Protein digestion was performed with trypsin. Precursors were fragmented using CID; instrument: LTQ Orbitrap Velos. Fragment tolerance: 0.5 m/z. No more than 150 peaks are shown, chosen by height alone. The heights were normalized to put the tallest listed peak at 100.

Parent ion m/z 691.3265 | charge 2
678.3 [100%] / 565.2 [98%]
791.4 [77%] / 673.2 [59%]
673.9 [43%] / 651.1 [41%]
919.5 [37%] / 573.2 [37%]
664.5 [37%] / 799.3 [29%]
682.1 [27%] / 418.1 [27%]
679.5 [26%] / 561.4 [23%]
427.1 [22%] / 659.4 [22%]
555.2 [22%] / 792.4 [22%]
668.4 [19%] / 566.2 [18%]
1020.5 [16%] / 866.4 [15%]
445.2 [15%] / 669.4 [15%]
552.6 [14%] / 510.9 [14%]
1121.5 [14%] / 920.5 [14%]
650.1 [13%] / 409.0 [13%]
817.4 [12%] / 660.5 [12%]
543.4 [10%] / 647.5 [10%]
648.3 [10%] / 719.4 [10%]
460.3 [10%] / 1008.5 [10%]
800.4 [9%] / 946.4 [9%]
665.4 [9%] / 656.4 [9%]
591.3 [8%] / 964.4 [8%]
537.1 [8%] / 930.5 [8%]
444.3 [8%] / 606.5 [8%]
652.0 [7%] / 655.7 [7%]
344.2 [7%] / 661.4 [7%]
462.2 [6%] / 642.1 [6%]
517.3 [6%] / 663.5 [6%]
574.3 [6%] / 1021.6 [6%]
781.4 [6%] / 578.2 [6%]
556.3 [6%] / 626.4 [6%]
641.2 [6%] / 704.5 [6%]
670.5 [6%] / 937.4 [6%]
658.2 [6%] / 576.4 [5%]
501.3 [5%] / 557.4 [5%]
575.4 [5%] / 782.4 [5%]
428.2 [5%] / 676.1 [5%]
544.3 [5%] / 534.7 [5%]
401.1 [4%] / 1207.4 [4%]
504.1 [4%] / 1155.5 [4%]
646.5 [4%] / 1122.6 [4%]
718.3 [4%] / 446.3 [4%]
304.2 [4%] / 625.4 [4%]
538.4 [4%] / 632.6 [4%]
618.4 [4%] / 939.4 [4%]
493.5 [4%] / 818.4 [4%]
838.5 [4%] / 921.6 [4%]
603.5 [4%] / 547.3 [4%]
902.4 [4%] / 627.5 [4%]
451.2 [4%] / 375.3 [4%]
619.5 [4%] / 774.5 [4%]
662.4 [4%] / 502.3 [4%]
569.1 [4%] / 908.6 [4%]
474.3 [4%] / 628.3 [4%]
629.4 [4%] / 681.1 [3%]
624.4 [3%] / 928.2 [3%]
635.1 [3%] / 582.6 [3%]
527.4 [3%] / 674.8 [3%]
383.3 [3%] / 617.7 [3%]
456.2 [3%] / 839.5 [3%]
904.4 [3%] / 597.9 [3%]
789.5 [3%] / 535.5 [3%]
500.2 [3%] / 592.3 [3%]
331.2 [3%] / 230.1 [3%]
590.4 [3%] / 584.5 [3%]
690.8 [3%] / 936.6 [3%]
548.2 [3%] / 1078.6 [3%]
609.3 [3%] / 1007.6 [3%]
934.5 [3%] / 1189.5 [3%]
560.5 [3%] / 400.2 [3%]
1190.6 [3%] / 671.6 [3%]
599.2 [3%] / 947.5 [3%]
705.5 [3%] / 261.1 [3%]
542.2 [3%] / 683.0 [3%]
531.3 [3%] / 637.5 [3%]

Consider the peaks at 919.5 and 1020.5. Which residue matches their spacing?
The peaks are 101.0 apart, matching threonine (T) with residue mass 101.0.

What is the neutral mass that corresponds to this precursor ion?
In daltons, 1380.638, from (m/z − 1.00728) × 2.

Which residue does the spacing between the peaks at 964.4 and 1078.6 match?
It works out to 114.2, which fits asparagine (N) (residue mass 114.0).

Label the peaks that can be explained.
y2	304.2
y3	418.1
y4	565.2
y5	678.3
y6	791.4
y7	919.5
y7++	460.3
y8	1020.5
y8++	510.9
y9	1121.5
y9++	561.4
b2	261.1
b5	591.3
b7	817.4
b8	964.4
b9	1078.6
b10	1207.4
y3-H2O	400.2
y3-NH3	401.1
y7-NH3	902.4
b3-H2O	344.2
b4-H2O	445.2
b5-H2O	573.2
b7-H2O	799.3
b8-H2O	946.4
b10-H2O	1189.5
b4-H2O iso1	446.3
y4 iso1	566.2
b5 iso1	592.3
y5 iso1	679.5
y6 iso1	792.4
b7 iso1	818.4
y7 iso1	920.5
y8 iso1	1021.6
y9 iso1	1122.6

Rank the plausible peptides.
EMTTQLIM[+15.9949]NER (99%)